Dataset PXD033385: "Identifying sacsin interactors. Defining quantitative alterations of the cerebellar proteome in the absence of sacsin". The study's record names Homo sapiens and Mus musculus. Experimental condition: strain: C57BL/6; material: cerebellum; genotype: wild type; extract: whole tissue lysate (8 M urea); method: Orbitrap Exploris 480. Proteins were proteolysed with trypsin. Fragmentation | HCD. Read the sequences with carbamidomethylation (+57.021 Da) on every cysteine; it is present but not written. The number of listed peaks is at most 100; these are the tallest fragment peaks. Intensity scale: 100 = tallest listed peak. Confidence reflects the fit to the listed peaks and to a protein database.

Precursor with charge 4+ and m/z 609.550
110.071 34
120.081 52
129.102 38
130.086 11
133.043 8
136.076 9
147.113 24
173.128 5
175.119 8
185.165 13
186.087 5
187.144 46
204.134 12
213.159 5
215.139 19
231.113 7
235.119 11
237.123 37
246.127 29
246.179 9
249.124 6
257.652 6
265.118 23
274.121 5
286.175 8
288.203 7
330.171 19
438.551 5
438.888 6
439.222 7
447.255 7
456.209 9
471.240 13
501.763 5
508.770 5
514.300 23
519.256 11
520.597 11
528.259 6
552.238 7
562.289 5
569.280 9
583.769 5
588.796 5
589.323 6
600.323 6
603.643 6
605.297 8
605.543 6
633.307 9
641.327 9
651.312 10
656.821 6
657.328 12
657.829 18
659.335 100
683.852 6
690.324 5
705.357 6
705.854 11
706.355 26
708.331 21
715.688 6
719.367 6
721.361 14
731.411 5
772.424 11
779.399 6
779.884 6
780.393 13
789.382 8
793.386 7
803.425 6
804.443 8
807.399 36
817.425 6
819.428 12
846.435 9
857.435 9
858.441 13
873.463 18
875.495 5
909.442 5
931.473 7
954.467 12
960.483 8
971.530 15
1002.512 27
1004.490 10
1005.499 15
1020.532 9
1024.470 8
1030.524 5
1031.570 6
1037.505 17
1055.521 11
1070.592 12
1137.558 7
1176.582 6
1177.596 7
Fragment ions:
mz,ion
175.12,y1
288.20,y2
514.30,y4
257.65,y4(2+)
780.39,y6
909.44,y7
1024.47,y8
1137.56,y9
569.28,y9(2+)
683.85,y11(2+)
719.37,y12(2+)
819.43,y14(2+)
721.36,y18(3+)
274.12,b2
706.36,b12(2+)
471.24,b12(3+)
133.04,a1
246.13,a2
605.30,p-17(4+)
110.07,imm(H)
605.54,p-17(4+) isotope
Sequence: CICNHLSLATKLDEEHPELR, very high
Modified residues: only the fixed ones | Molecular formula: C102H167N31O34S2 | Matched intensity: 20%
Likely interfering peptide: EGHEVVGVFTIPDKDGK, charge 3, m/z 609.65; its peaks: y1 147.11, y2 204.13, y4 447.26, b5 552.24, b6 651.31, y6 659.34, b7 708.33, y7 772.42, b8 807.40, y8 873.46, b9 954.47, y9 1020.53, b10 1055.52